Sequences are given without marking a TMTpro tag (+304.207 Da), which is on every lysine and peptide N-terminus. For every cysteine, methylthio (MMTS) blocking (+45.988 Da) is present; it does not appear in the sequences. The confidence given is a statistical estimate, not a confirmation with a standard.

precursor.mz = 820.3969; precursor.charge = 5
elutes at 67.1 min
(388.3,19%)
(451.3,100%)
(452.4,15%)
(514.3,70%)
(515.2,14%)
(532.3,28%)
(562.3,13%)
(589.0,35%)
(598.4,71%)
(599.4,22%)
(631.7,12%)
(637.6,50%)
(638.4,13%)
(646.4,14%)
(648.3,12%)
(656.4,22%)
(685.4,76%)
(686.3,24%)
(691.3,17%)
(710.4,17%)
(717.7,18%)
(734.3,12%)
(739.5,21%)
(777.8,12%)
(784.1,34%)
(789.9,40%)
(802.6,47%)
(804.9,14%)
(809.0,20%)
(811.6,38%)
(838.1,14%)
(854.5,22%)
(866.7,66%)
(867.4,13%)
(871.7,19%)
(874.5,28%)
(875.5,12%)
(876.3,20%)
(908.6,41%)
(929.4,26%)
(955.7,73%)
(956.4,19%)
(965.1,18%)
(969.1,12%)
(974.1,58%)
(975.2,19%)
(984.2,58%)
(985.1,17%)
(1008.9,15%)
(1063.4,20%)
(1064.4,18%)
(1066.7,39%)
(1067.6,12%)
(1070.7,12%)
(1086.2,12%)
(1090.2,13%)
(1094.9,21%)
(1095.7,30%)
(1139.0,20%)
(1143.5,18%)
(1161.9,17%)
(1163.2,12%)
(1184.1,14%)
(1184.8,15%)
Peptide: QEEEQDLDGEKGPSSEGPEEEDGEGFSFK (0.90)
PTMs: only the fixed ones; Elemental formula: C156[13C]21H268N36[15N]6O68; Precursor mass error: +3.7 ppm; Intensity explained: 37%; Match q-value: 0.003; Protein: Matrix-remodeling-associated protein 7 (MXRA7, P84157); Organism: Homo sapiens
What each peak is: 451.3: y1 +K, 598.4: y2 +F, 685.4: y3 +S, 838.1: y12^2, 866.7: y13^2 +G, 1066.7: y17^2, 1094.9: y18^2 +G, 562.3: b2 +QE, 691.3: b3 +E, 1063.4: b6 +EQD, 955.7: b11^2, 984.2: b12^2 +G, 1184.1: b16^2, 452.4: y1 M+1, 599.4: y2 M+1, 686.3: y3 M+1

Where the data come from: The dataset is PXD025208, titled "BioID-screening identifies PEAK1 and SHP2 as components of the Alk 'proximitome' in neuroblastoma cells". organism=Homo sapiens. Conditions of this sample: strain: neuroblastoma cell line expressing inducible ALK-BirA*; material: cells; extract: streptavidin pull-down of biotinylated proteins. Digestion was done with trypsin. The instrument in this experiment was Orbitrap Fusion Lumos; ions were fragmented by CID. The fragment scans are low resolution (about ±0.5 m/z).